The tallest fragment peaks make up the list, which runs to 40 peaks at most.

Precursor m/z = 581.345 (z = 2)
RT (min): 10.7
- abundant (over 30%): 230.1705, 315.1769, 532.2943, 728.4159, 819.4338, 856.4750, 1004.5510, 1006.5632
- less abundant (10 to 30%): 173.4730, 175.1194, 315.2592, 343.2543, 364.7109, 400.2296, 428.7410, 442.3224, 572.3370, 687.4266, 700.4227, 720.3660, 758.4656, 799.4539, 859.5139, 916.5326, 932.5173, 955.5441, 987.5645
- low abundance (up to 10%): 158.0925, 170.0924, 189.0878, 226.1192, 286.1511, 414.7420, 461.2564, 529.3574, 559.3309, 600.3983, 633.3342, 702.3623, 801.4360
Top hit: [TMT6plex]-IVSASATGAR - almost certain, 99%
Modifications: a TMT 6/10/11-plex tag on the N-terminus | Monoisotopic mass: 1160.6716 Da | Intensity explained: 36%
Peaks accounted for:
* 158.0925 = y1-NH3
* 175.1194 = y1
* 230.1705 = cleaved tag
* 286.1511 = y3-NH3
* 315.2592 = a1
* 343.2543 = b1
* 442.3224 = b2
* 529.3574 = b3
* 572.3370 = p-H2O²⁺
* 600.3983 = b4
* 633.3342 = y7
* 687.4266 = b5
* 702.3623 = y8-H2O
* 720.3660 = y8
* 758.4656 = b6
* 819.4338 = y9
* 859.5139 = b7
* 916.5326 = b8
* 987.5645 = b9

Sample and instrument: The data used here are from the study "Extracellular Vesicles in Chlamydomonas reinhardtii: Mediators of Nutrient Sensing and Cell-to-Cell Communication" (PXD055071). Material from Chlamydomonas reinhardtii was analysed. The sample: material: extracellular vesicles from culture medium. Digest: trypsin. Spectra were acquired by HCD fragmentation; the instrument was Orbitrap Fusion.